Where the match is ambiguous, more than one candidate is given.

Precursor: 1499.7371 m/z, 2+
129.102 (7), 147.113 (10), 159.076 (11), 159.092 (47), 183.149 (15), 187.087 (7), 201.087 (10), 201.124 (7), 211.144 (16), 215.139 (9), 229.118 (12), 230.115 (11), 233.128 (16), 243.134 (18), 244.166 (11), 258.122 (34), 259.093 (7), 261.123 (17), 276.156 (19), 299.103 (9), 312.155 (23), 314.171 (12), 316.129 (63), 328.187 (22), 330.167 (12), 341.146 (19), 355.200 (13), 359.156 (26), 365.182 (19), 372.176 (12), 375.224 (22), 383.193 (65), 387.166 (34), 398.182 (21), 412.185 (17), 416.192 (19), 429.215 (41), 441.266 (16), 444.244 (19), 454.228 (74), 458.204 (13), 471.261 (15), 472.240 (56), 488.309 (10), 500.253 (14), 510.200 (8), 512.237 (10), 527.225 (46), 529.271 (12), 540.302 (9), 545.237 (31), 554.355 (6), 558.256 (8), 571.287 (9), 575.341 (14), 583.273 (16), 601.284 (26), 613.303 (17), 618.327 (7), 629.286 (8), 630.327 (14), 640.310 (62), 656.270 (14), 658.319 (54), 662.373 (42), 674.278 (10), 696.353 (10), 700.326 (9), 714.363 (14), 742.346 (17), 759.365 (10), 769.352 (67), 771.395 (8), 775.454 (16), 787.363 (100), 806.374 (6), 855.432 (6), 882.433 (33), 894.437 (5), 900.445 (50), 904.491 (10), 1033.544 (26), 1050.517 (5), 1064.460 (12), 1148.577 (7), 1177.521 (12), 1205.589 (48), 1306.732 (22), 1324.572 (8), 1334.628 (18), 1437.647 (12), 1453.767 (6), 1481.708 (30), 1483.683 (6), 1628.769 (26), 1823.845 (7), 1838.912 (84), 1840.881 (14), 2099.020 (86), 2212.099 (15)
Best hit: ELSAAWELPYPIFFEGDEEISSLVEK - 99%
Elemental formula: C140H204N28O45; Monoisotopic mass: 2997.4535 Da; Precursor error: +2.0 ppm; Cleavages seen: 21 of 25; Species: Bacillus subtilis; Observed mass: 2997.460 Da
Annotation: y1-18 at 129.102, y1 at 147.113, internal SA at 159.076, imm W at 159.092, internal LP-28 at 183.149, internal LS at 201.124, internal LP at 211.144, a2 at 215.139, internal VE at 229.118, internal SAA at 230.115, internal PY-28 at 233.128, b2 at 243.134, internal AW at 258.122, internal EE at 259.093, internal PY at 261.123, y2 at 276.156, b3-18 at 312.155, internal WE at 316.129, b3 at 330.167, internal EEI at 372.176, y3 at 375.224, b4-18 at 383.193, internal AWE at 387.166, internal SAAW at 416.192, internal WEL at 429.215, a5 at 444.244, b5-18 at 454.228, internal AAWE at 458.204, internal LPYP at 471.261, b5 at 472.240, y4 at 488.309, internal AWEL at 500.253, y5 at 575.341, internal PYPIF at 618.327, a6 at 630.327, b6-18 at 640.310, b6 at 658.319, y6 at 662.373, a7 at 759.365, b7-18 at 769.352, y7 at 775.454, b7 at 787.363, y14-17^2 at 806.374, b8-18 at 882.433, b8 at 900.445, y8 at 904.491, y9 at 1033.544, y10 at 1148.577, y11 at 1205.589, y12 at 1334.628, y13 at 1481.708, y14 at 1628.769, y16 at 1838.912, y18 at 2099.020, y19 at 2212.099

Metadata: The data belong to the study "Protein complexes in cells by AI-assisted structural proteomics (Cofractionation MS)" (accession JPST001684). The sample was sourced from Bacillus subtilis subsp. subtilis str. 168. Experimental condition: strain: 168. Enzymatic digestion was performed using trypsin. Recorded on Q Exactive.